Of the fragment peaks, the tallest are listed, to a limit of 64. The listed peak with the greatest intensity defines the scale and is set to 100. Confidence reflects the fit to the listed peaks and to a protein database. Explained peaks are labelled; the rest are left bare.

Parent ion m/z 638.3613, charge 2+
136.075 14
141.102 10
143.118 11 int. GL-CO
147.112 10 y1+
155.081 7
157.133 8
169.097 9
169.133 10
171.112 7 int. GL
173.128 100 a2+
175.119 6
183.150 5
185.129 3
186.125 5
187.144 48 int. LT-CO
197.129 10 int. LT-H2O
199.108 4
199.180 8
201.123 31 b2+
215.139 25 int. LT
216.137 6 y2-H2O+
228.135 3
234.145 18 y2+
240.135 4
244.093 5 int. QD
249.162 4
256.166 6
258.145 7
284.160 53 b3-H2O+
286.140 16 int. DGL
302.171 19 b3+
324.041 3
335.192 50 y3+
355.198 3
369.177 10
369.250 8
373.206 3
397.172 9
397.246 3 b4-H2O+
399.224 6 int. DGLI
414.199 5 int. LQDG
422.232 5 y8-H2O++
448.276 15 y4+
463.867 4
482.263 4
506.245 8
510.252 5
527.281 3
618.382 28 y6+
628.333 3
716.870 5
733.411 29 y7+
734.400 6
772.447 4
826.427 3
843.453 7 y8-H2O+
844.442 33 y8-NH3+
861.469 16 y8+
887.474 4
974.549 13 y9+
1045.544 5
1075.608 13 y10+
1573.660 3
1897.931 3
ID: SLTLQDGLITSK (0.99)
Calculated mass: 1274.7082 Da; Precursor mass error: -0.1 ppm; Backbone bonds with an ion: 9 of 11; Source protein: Xanthine phosphoribosyltransferase (xpt, A0A0B6ARN2); Protein positions: 84-95; Order taken from the database: S1-L2, G7-L8

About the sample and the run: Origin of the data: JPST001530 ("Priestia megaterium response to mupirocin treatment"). organism=Priestia megaterium NBRC 15308 = ATCC 14581. The sample: strain: NBRC 15308 (ATCC 14581). The digestion used trypsin. Run on Q Exactive.